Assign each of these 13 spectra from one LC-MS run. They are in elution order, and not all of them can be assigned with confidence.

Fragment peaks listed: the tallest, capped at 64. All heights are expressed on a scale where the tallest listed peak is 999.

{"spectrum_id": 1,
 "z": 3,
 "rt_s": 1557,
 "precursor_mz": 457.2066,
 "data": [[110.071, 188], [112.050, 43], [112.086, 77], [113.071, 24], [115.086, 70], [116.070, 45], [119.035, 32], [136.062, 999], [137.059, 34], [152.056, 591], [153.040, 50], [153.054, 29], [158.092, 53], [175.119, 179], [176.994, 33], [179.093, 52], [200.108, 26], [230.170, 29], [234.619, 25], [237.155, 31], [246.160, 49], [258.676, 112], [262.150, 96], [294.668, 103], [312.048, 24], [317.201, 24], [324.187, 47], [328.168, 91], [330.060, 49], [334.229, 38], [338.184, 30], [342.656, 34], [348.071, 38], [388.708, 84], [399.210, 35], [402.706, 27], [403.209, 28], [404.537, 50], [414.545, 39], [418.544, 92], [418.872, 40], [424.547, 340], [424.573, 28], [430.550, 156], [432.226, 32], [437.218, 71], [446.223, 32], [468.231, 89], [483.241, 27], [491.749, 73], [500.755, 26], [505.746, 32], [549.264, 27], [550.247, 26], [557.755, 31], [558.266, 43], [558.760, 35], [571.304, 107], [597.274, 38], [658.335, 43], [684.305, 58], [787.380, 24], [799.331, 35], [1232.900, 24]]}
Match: (tmt)-SRDSES(ph)HSR
Assignment confidence: very strong, 99%
Also possible: none close
Molecular formula: C47[13C]4H86N18[15N]O23P
Theoretical neutral mass: 1368.5986 Da
Precursor error: -0.5 ppm
Bonds covered: 8 of 8
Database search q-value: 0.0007
Protein's organism: Homo sapiens
Peak annotations: 110.071 imm H; 112.086 imm R-NH3; 158.092 y1-NH3; 175.119 y1; 200.108 y3++; 230.170 tag ion; 234.619 y4-H3PO4++; 237.155 b2++; 262.150 y2; 294.668 b3++; 317.201 b1; 338.184 b4++; 342.656 y6-H3PO4++; 399.210 y3; 402.706 b5++; 424.547 p-H3PO4+++; 437.218 b6-H3PO4++; 468.231 y4-H3PO4; 505.746 b7-H3PO4++; 549.264 b8-H3PO4++; 571.304 b3-NH3; 597.274 y5-H3PO4; 658.335 b4-NH3; 684.305 y6-H3PO4; 787.380 b5-NH3; 799.331 y7-H3PO4

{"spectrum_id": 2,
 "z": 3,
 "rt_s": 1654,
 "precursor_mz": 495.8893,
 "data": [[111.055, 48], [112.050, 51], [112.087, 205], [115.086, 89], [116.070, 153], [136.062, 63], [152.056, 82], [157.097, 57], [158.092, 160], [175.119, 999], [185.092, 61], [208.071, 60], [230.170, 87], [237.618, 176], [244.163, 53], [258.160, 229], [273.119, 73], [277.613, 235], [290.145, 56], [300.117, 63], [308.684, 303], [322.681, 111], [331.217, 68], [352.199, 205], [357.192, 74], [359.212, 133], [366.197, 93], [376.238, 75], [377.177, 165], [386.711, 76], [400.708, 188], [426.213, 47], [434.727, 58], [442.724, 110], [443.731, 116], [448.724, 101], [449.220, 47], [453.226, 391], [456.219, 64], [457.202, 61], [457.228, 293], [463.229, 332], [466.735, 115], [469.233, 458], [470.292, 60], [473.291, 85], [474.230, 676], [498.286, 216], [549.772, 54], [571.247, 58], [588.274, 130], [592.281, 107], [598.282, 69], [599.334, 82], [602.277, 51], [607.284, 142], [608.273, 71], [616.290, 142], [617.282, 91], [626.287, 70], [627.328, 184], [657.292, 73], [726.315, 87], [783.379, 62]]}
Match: (tmt)-ERESS(ph)NPSDR
Assignment confidence: moderate, 80%
Also possible: (tmt)-ERES(ph)SNPSDR - very weak, 15%
Localization is not certain.
Protein's organism: Homo sapiens
Peak annotations, taking the likeliest candidate: 112.087 imm R-NH3; 157.097 internal-PS-CO; 158.092 y1-NH3; 175.119 y1; 185.092 internal-PS; 230.170 tag ion; 237.618 y4++; 258.160 b2++; 273.119 y2-NH3; 290.145 y2; 300.117 internal-PSD; 322.681 b3++; 331.217 a1; 357.192 b4-H2O++; 359.212 b1; 366.197 b4++; 377.177 y3; 400.708 b5-H3PO4++; 456.219 y4-H2O; 457.202 y4-NH3; 463.229 p-H3PO4+++; 474.230 y4; 498.286 b2-NH3; 549.772 b8-H3PO4++; 571.247 y5-NH3; 588.274 y5; 607.284 b9-H3PO4++; 627.328 b3-NH3; 657.292 y6-H3PO4

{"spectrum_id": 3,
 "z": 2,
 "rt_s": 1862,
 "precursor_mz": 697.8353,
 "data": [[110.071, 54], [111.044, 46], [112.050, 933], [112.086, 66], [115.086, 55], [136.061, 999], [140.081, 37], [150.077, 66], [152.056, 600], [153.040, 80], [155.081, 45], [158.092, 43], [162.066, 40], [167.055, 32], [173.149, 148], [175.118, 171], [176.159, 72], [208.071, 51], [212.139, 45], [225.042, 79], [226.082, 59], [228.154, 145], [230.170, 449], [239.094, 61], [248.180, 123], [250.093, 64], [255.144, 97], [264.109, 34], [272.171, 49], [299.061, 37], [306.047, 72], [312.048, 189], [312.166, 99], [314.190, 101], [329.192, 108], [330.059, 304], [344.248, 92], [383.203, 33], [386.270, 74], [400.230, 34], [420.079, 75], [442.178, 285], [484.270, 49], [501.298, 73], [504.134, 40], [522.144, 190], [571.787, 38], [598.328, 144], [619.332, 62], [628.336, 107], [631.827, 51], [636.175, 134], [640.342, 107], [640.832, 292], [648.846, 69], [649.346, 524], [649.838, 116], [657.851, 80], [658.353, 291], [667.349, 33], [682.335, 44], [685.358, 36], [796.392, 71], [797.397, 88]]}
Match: (tmt)-RDES(ph)PTAGPR
Assignment confidence: strong, 90%
Also possible: none close
Molecular formula: C51[13C]4H93N17[15N]O22P
Theoretical neutral mass: 1393.6554 Da
Precursor error: +0.5 ppm
Bonds covered: 7 of 9
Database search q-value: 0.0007
Protein's organism: Homo sapiens
Peak annotations: 112.086 imm R-NH3; 158.092 y1-NH3; 175.118 y1; 230.170 tag ion; 255.144 y2-NH3; 272.171 y2; 312.166 y3-NH3; 329.192 y3; 383.203 y4-NH3; 386.270 b1; 400.230 y4; 484.270 b2-NH3; 501.298 b2; 598.328 y6; 648.846 p-H3PO4++; 667.349 y7-H3PO4; 796.392 y8-H3PO4

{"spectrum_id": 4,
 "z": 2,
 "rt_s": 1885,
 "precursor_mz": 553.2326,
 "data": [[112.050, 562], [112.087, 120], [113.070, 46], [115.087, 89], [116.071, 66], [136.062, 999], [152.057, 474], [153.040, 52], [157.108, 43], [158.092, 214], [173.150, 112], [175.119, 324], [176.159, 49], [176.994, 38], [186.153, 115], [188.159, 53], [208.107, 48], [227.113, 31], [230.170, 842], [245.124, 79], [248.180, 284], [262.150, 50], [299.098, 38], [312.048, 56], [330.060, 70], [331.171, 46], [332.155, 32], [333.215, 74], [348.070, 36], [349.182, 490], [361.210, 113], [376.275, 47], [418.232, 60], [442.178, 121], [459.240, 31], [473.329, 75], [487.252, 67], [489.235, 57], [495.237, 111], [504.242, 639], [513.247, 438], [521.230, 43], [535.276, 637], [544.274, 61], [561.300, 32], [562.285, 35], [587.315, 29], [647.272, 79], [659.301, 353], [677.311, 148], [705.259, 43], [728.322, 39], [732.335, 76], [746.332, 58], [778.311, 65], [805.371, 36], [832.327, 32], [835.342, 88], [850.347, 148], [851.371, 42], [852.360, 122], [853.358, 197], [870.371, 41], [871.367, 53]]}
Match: (tmt)-MGS(ph)GDSSR
Assignment confidence: very strong, 99%
Also possible: none close
Molecular formula: C36[13C]4H70N12[15N]O19PS
Theoretical neutral mass: 1104.4474 Da
Precursor error: +3.0 ppm
Bonds covered: 6 of 7
Protein's organism: Homo sapiens
Peak annotations: 112.087 imm R-NH3; 157.108 y1-H2O; 158.092 y1-NH3; 175.119 y1; 230.170 tag ion; 245.124 y2-NH3; 262.150 y2; 331.171 y3-H2O; 332.155 y3-NH3; 333.215 a1; 349.182 y3; 361.210 b1; 418.232 b2; 487.252 b3-H3PO4; 504.242 p-H3PO4++; 521.230 y5; 544.274 b4-H3PO4; 647.272 y7-H3PO4; 659.301 b5-H3PO4; 746.332 b6-H3PO4

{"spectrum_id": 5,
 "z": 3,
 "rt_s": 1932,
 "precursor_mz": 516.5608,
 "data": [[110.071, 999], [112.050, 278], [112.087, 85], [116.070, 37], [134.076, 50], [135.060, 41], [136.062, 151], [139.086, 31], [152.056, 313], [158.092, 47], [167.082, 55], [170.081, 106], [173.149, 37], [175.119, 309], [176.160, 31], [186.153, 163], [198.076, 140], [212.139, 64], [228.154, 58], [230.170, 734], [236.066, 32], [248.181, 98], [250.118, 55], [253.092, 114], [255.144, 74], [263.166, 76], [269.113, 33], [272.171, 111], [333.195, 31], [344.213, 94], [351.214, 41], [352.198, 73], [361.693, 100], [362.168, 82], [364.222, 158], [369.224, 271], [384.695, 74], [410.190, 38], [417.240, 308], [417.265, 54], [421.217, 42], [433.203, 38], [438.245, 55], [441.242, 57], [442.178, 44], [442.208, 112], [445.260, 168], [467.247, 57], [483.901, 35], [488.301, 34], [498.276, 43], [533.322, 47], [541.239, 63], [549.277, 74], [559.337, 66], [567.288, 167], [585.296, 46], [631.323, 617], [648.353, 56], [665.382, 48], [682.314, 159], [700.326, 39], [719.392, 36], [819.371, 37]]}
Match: (tmt)-NTADHDES(ph)PPR
Assignment confidence: very strong, 99%
Also possible: none close
Molecular formula: C57[13C]4H96N18[15N]O26P
Theoretical neutral mass: 1546.6616 Da
Precursor error: -0.7 ppm
Bonds covered: 8 of 10
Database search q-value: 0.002
Protein's organism: Homo sapiens
Peak annotations: 110.071 imm H; 112.087 imm R-NH3; 158.092 y1-NH3; 175.119 y1; 230.170 tag ion; 253.092 internal-DH; 255.144 y2-NH3; 272.171 y2; 344.213 b1; 351.214 y3-H2O; 352.198 y3-NH3; 369.224 y3; 384.695 b5++; 410.190 y7-H3PO4++; 417.265 a2; 433.203 b6-H2O++; 438.245 y4-H3PO4; 442.208 b6++; 445.260 b2; 483.901 p-H3PO4+++; 488.301 a3; 541.239 b8-H3PO4++; 567.288 y5-H3PO4; 631.323 b4; 682.314 y6-H3PO4; 819.371 y7-H3PO4

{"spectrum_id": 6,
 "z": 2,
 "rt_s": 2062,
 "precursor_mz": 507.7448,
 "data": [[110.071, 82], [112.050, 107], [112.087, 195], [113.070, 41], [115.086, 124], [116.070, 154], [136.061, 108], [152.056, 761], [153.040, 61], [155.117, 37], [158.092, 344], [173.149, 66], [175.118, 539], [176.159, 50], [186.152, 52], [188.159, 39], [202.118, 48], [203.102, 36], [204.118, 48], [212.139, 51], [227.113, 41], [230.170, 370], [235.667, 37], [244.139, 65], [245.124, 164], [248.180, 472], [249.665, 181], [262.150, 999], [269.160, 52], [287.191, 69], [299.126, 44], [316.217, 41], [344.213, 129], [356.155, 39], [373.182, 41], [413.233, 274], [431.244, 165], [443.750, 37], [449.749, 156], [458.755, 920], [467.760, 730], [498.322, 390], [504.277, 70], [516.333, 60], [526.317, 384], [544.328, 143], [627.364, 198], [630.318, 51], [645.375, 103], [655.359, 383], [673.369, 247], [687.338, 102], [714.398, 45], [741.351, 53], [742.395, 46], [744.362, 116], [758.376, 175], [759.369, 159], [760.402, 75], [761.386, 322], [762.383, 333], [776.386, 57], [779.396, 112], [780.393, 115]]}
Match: (tmt)-GGS(ph)LESR
Assignment confidence: strong, 95%
Also possible: none close
Molecular formula: C35[13C]4H69N11[15N]O17P
Theoretical neutral mass: 1013.4746 Da
Precursor error: +0.5 ppm
Bonds covered: 5 of 6
Protein's organism: Homo sapiens
Peak annotations: 112.087 imm R-NH3; 158.092 y1-NH3; 175.118 y1; 230.170 tag ion; 244.139 y2-H2O; 245.124 y2-NH3; 262.150 y2; 287.191 b1; 316.217 a2; 344.213 b2; 373.182 y3-H2O; 413.233 b3-H3PO4; 458.755 p-H3PO4++; 504.277 y4; 526.317 b4-H3PO4; 630.318 y6-H3PO4; 655.359 b5-H3PO4; 742.395 b6-H3PO4

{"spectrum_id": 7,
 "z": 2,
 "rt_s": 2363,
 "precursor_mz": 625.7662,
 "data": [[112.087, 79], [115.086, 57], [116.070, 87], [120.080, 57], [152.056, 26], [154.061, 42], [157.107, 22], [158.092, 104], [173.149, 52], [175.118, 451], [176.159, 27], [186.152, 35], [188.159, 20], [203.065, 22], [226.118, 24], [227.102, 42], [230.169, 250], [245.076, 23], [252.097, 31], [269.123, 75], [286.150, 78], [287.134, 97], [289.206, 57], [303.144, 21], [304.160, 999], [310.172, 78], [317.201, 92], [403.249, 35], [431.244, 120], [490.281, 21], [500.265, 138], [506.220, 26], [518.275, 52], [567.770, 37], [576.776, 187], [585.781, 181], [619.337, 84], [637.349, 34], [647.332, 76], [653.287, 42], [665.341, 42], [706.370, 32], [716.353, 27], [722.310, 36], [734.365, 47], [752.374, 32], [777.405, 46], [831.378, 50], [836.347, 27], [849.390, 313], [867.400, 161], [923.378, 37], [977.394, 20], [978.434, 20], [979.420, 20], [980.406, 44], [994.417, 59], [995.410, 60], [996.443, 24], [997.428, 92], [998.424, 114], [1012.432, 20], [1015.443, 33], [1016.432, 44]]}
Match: (tmt)-SNS(ph)FSDER
Assignment confidence: strong, 90%
Also possible: (tmt)-SNSFS(ph)DER - very weak, 5%
Localization is not certain.
Molecular formula: C45[13C]4H77N13[15N]O22P
Theoretical neutral mass: 1249.5179 Da
Precursor error: -0.0 ppm
Bonds covered: 6 of 7
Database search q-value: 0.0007
Protein's organism: Homo sapiens
Peak annotations, taking the likeliest candidate: 112.087 imm R-NH3; 120.080 imm F; 157.107 y1-H2O; 158.092 y1-NH3; 175.118 y1; 203.065 internal-SD; 230.169 tag ion; 245.076 internal-DE; 286.150 y2-H2O; 287.134 y2-NH3; 289.206 a1; 304.160 y2; 317.201 b1; 403.249 a2; 431.244 b2; 500.265 b3-H3PO4; 506.220 y4; 576.776 p-H3PO4++; 647.332 b4-H3PO4; 653.287 y5; 722.310 y6-H3PO4; 734.365 b5-H3PO4; 836.347 y7-H3PO4; 849.390 b6-H3PO4; 978.434 b7-H3PO4

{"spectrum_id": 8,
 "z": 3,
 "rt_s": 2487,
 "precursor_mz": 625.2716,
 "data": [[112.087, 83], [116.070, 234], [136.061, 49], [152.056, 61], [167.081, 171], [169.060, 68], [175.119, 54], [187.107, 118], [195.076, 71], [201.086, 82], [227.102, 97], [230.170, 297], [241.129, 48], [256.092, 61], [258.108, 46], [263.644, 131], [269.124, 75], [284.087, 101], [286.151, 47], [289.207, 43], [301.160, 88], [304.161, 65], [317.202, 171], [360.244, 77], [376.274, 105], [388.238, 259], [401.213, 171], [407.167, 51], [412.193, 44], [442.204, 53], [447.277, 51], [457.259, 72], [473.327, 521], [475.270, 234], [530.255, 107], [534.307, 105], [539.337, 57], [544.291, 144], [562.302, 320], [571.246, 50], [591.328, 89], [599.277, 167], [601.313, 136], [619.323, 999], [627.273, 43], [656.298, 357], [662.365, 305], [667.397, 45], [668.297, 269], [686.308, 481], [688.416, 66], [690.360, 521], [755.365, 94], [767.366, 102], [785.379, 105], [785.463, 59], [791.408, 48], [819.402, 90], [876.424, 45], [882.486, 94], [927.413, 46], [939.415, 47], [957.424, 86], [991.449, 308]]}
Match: (tmt)-SASSGAEGDVSS(ph)EREP
Assignment confidence: strong, 90%
Also possible: (tmt)-SASSGAEGDVS(ph)SEREP - very weak, 10%
Localization is not certain.
Molecular formula: C68[13C]4H118N20[15N]O35P
Theoretical neutral mass: 1872.7941 Da
Precursor error: -0.6 ppm
Bonds covered: 12 of 15
Protein's organism: Homo sapiens
Peak annotations, taking the likeliest candidate: 112.087 imm R-NH3; 116.070 y1; 187.107 internal-VS; 201.086 internal-AE; 227.102 y2-H2O; 230.170 tag ion; 258.108 internal-GAE; 286.151 internal-ER; 289.207 a1; 317.202 b1; 360.244 a2; 388.238 b2; 401.213 y3; 447.277 a3; 457.259 b3-H2O; 475.270 b3; 530.255 y4; 534.307 a4; 544.291 b4-H2O; 562.302 b4; 591.328 a5; 599.277 y5-H3PO4; 601.313 b5-H2O; 619.323 b5; 662.365 a6; 686.308 y6-H3PO4; 690.360 b6; 785.379 y7-H3PO4; 791.408 a7; 819.402 b7; 876.424 b8; 957.424 y9-H3PO4; 991.449 b9

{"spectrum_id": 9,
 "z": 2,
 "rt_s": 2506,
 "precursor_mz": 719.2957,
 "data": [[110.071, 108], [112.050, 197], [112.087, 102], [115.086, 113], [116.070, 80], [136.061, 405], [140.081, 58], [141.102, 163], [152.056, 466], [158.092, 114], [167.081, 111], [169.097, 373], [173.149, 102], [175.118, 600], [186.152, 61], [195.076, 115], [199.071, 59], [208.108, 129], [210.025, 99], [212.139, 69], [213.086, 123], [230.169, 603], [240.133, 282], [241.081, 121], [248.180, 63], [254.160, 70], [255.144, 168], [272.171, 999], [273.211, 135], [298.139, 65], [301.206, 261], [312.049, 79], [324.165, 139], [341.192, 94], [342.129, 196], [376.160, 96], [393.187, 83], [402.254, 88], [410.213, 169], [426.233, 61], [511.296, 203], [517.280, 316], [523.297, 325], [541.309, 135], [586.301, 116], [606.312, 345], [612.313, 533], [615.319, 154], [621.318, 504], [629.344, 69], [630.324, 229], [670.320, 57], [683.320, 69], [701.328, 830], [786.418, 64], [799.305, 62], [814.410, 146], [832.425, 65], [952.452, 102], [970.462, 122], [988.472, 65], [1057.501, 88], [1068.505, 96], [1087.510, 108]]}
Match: (tmt)-ATDS(ph)DLSS(ph)PR
Assignment confidence: very strong, 98%
Also possible: none close
Molecular formula: C49[13C]4H91N14[15N]O27P2
Theoretical neutral mass: 1436.5789 Da
Precursor error: -1.4 ppm
Bonds covered: 6 of 9
Protein's organism: Homo sapiens
Peak annotations: 112.087 imm R-NH3; 158.092 y1-NH3; 175.118 y1; 230.169 tag ion; 254.160 y2-H2O; 255.144 y2-NH3; 272.171 y2; 273.211 a1; 301.206 b1; 341.192 y3-H3PO4; 402.254 b2; 517.280 b3; 541.309 y5-H3PO4; 586.301 b4-H3PO4; 701.328 b5-H3PO4; 799.305 b5; 814.410 b6-H3PO4

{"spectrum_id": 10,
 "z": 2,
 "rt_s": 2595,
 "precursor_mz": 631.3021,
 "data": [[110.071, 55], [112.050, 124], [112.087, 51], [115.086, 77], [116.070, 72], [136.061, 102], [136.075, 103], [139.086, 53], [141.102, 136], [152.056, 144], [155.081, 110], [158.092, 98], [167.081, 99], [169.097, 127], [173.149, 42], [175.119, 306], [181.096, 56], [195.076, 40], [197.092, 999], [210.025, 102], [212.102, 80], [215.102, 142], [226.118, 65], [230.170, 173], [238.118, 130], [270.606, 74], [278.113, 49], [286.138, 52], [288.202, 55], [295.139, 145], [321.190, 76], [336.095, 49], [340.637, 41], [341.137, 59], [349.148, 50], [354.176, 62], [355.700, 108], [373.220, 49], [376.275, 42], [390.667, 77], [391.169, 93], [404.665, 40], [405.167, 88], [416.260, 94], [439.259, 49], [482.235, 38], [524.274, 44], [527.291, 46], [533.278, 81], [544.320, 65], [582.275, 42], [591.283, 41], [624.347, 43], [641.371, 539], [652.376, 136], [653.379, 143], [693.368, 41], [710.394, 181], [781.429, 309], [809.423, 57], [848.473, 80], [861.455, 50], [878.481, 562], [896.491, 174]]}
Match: (ac)-TAAPAS(ph)PQQIR
Assignment confidence: very strong, 99%
Also possible: none close
Molecular formula: C50H85N16O20P
Theoretical neutral mass: 1260.5864 Da
Precursor error: +2.6 ppm
Bonds covered: 7 of 10
Protein's organism: Homo sapiens
Peak annotations: 112.087 imm R-NH3; 116.070 a1; 141.102 internal-AP-CO; 158.092 y1-NH3; 169.097 internal-AP; 175.119 y1; 197.092 b2-H2O; 215.102 b2; 226.118 internal-PQ; 286.138 b3; 288.202 y2; 321.190 y5++; 336.095 internal-PAS(ph); 354.176 internal-PQQ; 355.700 y6-H3PO4++; 416.260 y3; 527.291 y4-NH3; 544.320 y4; 624.347 y5-NH3; 641.371 y5; 710.394 y6-H3PO4; 781.429 y7-H3PO4; 878.481 y8-H3PO4

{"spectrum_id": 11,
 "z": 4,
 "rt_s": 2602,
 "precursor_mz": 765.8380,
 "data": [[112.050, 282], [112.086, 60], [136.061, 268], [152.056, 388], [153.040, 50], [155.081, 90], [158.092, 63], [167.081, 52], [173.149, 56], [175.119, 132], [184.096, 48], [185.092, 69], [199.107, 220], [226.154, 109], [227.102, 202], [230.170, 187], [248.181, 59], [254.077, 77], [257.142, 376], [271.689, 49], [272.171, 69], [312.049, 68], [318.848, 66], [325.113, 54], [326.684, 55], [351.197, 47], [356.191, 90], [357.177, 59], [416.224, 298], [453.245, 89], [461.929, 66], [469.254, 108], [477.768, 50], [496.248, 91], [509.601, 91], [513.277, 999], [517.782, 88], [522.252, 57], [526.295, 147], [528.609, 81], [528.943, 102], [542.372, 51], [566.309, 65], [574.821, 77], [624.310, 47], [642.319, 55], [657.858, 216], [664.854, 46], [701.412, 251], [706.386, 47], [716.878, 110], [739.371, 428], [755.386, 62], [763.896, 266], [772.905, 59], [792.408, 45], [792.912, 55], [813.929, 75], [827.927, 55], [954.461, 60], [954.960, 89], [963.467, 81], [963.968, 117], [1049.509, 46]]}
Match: (tmt)-RREEGPPPPS(ph)PDGASS(ph)DAEPEPPSGR
Assignment confidence: weak, 55%
Also possible: (tmt)-RREEGPPPPS(ph)PDGAS(ph)SDAEPEPPSGR - weak, 40%
Localization is not certain.
Protein's organism: Homo sapiens
Peak annotations, taking the likeliest candidate: 112.086 imm R-NH3; 155.081 internal-GP; 158.092 y1-NH3; 167.081 internal-PS-H2O; 175.119 y1; 185.092 internal-PS; 199.107 internal-EP-CO; 227.102 internal-EP; 230.170 tag ion; 257.142 y5++; 271.689 b2++; 318.848 b6+++; 351.197 b7+++; 416.224 y4; 469.254 b6-NH3++; 477.768 b6++; 496.248 y5-NH3; 513.277 y5; 517.782 b7-NH3++; 526.295 b7++; 542.372 b2; 566.309 b8-NH3++; 574.821 b8++; 624.310 y6-H2O; 642.319 y6; 657.858 b10-H3PO4++; 706.386 b11-H3PO4++; 739.371 y7; 763.896 b12-H3PO4++; 792.408 b13-H3PO4++; 792.912 b13-H3PO4++ M+1; 827.927 b14-H3PO4++

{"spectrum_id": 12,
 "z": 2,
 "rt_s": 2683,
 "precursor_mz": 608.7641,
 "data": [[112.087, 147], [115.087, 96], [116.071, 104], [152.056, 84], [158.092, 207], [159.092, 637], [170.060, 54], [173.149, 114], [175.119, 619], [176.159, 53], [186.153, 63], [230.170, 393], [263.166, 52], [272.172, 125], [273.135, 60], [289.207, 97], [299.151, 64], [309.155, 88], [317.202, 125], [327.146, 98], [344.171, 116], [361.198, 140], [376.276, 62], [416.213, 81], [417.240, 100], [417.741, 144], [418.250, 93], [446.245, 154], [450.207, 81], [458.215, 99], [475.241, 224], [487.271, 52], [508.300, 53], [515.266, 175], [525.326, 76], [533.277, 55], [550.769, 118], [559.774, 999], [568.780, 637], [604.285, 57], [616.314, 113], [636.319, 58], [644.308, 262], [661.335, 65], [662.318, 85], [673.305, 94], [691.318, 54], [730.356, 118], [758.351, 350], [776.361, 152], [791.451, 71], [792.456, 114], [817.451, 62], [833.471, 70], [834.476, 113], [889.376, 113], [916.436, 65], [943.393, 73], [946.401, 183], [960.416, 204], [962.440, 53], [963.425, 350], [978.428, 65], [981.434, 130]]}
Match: (tmt)-SES(ph)ENWR
Assignment confidence: very strong, 99%
Also possible: none close
Molecular formula: C45[13C]4H75N13[15N]O20P
Theoretical neutral mass: 1215.5124 Da
Precursor error: +1.0 ppm
Bonds covered: 6 of 6
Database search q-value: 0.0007
Protein's organism: Homo sapiens
Peak annotations: 112.087 imm R-NH3; 158.092 y1-NH3; 159.092 imm W; 175.119 y1; 230.170 tag ion; 289.207 a1; 317.202 b1; 344.171 y2-NH3; 361.198 y2; 418.250 a2; 446.245 b2; 458.215 y3-NH3; 475.241 y3; 515.266 b3-H3PO4; 559.774 p-H3PO4++; 604.285 y4; 644.308 b4-H3PO4; 673.305 y5-H3PO4; 758.351 b5-H3PO4

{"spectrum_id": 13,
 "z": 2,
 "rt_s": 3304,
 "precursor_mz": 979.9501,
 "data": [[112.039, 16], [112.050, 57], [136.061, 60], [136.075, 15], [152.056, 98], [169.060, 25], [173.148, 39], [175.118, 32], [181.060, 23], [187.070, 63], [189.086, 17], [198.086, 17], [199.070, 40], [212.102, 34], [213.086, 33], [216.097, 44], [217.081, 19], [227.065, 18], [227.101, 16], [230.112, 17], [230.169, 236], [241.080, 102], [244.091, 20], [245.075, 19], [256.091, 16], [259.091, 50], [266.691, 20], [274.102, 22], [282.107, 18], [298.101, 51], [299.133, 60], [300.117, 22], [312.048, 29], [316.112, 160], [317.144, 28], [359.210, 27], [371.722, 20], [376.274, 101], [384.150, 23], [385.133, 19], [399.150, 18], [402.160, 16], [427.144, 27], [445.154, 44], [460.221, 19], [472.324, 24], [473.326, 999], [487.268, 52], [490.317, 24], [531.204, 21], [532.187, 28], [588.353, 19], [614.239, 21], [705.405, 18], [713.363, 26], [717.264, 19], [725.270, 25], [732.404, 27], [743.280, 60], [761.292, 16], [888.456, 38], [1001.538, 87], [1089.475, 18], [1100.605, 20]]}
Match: (ac)-SEGESQTVLS(ph)SGSDPK(tmt)
Assignment confidence: weak, 45%
Also possible: (ac)-SEGESQTVLSS(ph)GSDPK(tmt) - weak, 45%
Localization is not certain.
Protein's organism: Homo sapiens
Peak annotations, taking the likeliest candidate: 169.060 internal-EG-H2O; 187.070 internal-EG; 189.086 internal-ES-CO; 198.086 internal-SQ-H2O; 199.070 internal-ES-H2O; 212.102 internal-QT-H2O; 213.086 internal-DP; 216.097 internal-SQ; 217.081 internal-ES; 230.112 internal-QT; 230.169 tag ion; 241.080 b2-H2O; 256.091 internal-GES-H2O; 259.091 b2; 274.102 internal-GES; 282.107 internal-SDP-H2O; 298.101 b3-H2O; 299.133 internal-SQT-H2O; 300.117 internal-SDP; 316.112 b3; 317.144 internal-SQT; 376.274 y1; 402.160 internal-GESQ; 427.144 b4-H2O; 445.154 b4; 473.326 y2; 532.187 b5; 588.353 y3; 732.404 y5; 743.280 b7-H2O; 761.292 b7; 888.456 y7-H3PO4; 1001.538 y8-H3PO4; 1100.605 y9-H3PO4

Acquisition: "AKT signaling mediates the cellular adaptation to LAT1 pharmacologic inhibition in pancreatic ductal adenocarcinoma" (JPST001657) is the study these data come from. Sampled organism(s): Homo sapiens. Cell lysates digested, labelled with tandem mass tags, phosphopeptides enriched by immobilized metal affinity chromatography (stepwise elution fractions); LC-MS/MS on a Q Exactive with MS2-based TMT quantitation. enzyme=trypsin. Tandem mass spectra were obtained on Q Exactive.